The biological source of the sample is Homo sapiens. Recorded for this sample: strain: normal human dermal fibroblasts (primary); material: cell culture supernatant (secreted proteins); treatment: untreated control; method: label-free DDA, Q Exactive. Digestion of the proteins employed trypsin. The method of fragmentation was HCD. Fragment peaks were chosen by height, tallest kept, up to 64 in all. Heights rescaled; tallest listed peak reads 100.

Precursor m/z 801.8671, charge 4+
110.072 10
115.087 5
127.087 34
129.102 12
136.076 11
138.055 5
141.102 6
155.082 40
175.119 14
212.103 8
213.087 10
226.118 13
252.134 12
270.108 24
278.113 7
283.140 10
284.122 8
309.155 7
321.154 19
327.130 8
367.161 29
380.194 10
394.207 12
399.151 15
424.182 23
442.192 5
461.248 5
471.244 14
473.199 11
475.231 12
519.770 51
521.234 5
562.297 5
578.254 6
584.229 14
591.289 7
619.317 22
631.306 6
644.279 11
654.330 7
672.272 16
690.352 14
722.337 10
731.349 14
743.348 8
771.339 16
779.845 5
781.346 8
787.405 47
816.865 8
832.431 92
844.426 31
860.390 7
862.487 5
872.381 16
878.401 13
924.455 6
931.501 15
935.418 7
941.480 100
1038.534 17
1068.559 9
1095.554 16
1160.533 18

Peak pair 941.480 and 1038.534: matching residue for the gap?
That is a gap of 97.054, so it matches proline (P) (residue mass 97.053).

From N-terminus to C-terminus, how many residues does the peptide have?
Peptide length = 36 residues.

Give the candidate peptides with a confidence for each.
{"GPAGPPGGPGDKGDPGEDGQPGPDGPPGPAGTTGQR": "almost certain, 99%"}

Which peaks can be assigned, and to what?
941.480 y10; 519.770 y11^2+; 787.405 y8; 155.082 b2; 127.087 a2; 844.426 y9; 367.161 internal PGPD; 270.108 internal PGD; 424.182 internal PGPDG; 619.317 y6; 1160.533 b14; 1038.534 y11; 1095.554 y12; 872.381 b20^2+; 399.151 internal DPGE; 175.119 y1; 584.229 internal PGEDGQ; 471.244 y10^2+; 690.352 y7; 226.118 b3; 394.207 y8^2+; 252.134 internal GPP; 213.087 internal DP; 283.140 b4; 380.194 b5; 327.130 internal GPGD; 284.122 internal PGE; 212.103 internal PGG; 860.390 b11; 591.289 b8; 309.155 internal GPPG; 924.455 y10-NH3; 779.845 b18^2+; 461.248 y4; 521.234 internal PGPDGP; 562.297 y5

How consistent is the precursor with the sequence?
The error is -3.5 ppm, given a calculated m/z of 801.8699.

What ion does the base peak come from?
The identity of the m/z 941.480 peak is y10: the last 10 residues (PGPAGTTGQR), charge 1+.

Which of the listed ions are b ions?
b2, b3, b4, b5, b8, b11, b14, b18 and b20.

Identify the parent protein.
Collagen alpha-2(V) chain (COL5A2, P05997), residues 957 to 992.